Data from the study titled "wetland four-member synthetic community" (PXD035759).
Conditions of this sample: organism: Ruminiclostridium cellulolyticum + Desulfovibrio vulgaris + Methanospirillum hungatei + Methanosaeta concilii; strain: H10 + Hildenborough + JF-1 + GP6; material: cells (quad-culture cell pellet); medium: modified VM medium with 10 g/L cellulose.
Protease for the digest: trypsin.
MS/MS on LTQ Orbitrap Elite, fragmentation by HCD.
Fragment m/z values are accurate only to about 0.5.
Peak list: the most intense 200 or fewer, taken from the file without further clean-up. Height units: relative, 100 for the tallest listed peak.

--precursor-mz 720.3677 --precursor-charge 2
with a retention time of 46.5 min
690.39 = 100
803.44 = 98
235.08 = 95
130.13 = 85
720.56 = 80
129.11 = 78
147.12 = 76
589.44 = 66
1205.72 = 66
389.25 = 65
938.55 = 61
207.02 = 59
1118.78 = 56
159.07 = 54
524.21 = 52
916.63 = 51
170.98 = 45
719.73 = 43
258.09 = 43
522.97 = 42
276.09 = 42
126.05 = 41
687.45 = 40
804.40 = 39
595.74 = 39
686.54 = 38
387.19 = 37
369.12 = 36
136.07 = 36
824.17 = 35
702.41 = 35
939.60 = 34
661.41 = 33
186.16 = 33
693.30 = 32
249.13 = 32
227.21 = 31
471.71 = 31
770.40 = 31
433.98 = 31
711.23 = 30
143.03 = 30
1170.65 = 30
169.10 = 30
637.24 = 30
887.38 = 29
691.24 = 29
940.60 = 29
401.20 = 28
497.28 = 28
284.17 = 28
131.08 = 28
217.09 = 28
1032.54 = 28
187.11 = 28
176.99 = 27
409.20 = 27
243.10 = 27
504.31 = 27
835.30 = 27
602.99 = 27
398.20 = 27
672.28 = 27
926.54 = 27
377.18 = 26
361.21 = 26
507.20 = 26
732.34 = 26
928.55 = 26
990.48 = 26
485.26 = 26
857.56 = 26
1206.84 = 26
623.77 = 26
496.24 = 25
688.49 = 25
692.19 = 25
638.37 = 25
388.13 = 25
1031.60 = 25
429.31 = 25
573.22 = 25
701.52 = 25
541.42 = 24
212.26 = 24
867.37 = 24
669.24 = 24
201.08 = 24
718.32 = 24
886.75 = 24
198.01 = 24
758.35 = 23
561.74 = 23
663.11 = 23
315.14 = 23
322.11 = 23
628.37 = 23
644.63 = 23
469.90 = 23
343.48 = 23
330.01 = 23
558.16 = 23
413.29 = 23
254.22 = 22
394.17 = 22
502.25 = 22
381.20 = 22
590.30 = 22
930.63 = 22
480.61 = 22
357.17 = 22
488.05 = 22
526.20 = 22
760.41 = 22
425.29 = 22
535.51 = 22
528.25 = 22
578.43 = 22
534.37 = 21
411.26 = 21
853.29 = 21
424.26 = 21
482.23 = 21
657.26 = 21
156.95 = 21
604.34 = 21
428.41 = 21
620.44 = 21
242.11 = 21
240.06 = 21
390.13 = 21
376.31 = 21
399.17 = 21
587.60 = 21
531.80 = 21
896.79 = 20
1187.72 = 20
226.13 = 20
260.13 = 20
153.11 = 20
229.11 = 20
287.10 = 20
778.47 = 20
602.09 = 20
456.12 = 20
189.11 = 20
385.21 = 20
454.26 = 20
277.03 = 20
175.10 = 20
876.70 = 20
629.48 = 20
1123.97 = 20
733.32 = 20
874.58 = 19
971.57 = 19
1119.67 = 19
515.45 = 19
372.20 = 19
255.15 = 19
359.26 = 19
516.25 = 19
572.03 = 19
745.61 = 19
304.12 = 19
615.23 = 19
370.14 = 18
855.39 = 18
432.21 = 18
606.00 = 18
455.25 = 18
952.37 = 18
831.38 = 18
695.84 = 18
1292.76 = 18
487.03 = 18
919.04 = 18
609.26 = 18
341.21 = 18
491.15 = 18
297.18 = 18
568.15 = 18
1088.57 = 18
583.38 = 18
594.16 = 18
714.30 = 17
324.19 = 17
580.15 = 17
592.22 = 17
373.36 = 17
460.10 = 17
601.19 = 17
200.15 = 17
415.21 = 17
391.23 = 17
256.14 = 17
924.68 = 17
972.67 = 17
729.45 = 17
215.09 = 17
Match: M(+15.99)SSSDILTSIIEK, probability 99%
Modified residues: oxidation on M1; Formula: C60H106N14O24S; Monoisotopic mass: 1438.7225 Da; Error: -1.2 ppm; Matched intensity: 26%; Bonds covered: 12 of 12; Protein's organism: Ruminiclostridium cellulolyticum; Neutral mass: 1438.721 Da
Peak annotations:
  147.12 y1+
  276.09 y2+
  389.25 y3+
  589.44 y5+
  690.39 y6+
  803.44 y7+
  916.63 y8+
  1031.60 y9+
  1118.78 y10+
  1205.72 y11+
  1292.76 y12+
  235.08 b2+
  322.11 b3+
  409.20 b4+
  524.21 b5+
  637.24 b6+
  938.55 b9+
  129.11 y1-H2O+
  372.20 y3-NH3+
  217.09 b2-H2O+
  304.12 b3-H2O+
  732.34 b7-H2O+
  207.02 a2+
  381.20 a4+
  496.24 a5+
  711.23 precursor-H2O++
  390.13 y3+ isotope
  590.30 y5+ isotope
  691.24 y6+ isotope
  804.40 y7+ isotope
  939.60 b9+ isotope
  1119.67 y10+ isotope
  1206.84 y11+ isotope